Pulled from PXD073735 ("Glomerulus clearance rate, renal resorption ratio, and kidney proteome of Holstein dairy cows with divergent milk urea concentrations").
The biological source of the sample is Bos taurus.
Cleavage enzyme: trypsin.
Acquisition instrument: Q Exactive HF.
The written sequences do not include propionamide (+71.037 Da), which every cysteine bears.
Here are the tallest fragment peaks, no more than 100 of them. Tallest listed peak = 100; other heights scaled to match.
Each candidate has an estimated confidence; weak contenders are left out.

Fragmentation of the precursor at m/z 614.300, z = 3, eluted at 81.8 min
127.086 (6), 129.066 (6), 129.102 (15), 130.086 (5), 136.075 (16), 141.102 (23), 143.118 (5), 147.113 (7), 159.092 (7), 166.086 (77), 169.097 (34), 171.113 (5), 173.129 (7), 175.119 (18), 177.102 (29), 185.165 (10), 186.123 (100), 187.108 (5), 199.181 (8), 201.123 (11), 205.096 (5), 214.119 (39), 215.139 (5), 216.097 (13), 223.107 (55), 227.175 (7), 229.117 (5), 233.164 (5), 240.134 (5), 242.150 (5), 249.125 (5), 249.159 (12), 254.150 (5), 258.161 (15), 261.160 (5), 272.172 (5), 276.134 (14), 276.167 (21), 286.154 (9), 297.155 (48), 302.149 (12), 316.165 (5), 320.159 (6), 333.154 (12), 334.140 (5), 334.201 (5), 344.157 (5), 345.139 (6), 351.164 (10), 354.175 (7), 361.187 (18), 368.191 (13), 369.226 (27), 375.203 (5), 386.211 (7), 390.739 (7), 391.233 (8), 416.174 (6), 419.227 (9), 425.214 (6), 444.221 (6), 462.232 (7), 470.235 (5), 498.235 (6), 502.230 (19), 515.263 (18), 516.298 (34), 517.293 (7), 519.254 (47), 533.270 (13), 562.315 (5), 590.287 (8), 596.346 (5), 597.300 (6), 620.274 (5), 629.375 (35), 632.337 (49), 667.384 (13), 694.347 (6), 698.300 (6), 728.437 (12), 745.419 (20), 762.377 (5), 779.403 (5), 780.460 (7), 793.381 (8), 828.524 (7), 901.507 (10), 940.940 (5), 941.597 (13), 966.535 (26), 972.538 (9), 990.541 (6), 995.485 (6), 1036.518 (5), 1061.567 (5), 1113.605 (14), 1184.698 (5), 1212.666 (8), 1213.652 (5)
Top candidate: NVFTAVFQSQEAPAQGF
Probability correct: 0.99
Could also be: nothing close
Mods: none; Monoisotopic mass: 1839.8792 Da; Backbone bonds with an ion: 11 of 16; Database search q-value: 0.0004; Source protein: Cubilin (CUBN, F1MKV7); Precursor neutral mass: 1839.878 Da; Termini: one end was not made by the enzyme; Order not shown by the fragments: N1-V2, Q8-E11, P13-A14
Fragment matches:
mz,ion
186.123,a2
166.086,y1
223.107,y2
632.337,b6
297.155,internal PAQ
519.254,y5
214.119,b2
502.230,y5-NH3
515.263,b5-H2O
361.187,b3
368.191,internal APAQ
533.270,b5
302.149,internal FTA-H2O
333.154,y3-H2O
351.164,y3
419.227,internal VFTA
590.287,y6
354.175,internal PAQG
462.232,b4
345.139,internal SQE
444.221,b4-H2O
320.159,internal FTA
416.174,internal SQEA
334.140,y3-NH3
344.157,b3-NH3
762.377,b7-NH3
240.134,internal APA
375.203,internal VFQ
779.403,b7
205.096,y2-H2O